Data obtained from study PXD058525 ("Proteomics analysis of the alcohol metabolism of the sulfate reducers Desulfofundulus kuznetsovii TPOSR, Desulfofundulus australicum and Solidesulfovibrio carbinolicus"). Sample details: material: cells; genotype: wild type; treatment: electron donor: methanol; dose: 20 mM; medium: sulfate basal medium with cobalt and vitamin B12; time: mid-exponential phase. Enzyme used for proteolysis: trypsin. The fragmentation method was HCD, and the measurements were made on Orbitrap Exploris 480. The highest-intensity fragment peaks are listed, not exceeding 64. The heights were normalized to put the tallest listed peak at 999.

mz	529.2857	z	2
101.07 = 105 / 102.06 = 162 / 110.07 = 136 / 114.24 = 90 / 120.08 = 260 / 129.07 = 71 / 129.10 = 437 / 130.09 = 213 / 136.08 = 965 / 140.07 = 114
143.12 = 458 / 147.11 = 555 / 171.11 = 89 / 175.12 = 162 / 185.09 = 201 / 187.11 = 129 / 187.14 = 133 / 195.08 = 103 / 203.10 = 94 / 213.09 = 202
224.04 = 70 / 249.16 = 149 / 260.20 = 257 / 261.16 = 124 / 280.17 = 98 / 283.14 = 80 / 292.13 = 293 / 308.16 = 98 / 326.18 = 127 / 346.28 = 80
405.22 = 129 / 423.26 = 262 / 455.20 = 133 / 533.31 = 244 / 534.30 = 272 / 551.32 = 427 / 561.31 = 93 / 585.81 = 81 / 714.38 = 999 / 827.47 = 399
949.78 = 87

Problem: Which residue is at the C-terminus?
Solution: K, that is, lysine.

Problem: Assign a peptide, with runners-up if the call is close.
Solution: ETLYQYLK - confident, 99%

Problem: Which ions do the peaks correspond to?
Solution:
714.38 y5
136.08 immonium Y
147.11 y1
129.10 y1-H2O
551.32 y4
827.47 y6
292.13 int(YQ)
534.30 y4-NH3
423.26 y3
260.20 y2
533.31 y4-H2O
130.09 y1-NH3
213.09 b2-H2O
102.06 a1
405.22 int(LYQ)
326.18 b3-H2O
101.07 immonium Q
203.10 a2

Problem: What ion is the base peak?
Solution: Ion y5 is the peak at m/z 714.38: the last 5 residues (YQYLK), charge 1+.

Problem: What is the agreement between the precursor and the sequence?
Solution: The m/z calculates to 529.2819, so the error is +7.3 ppm.

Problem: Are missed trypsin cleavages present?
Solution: No.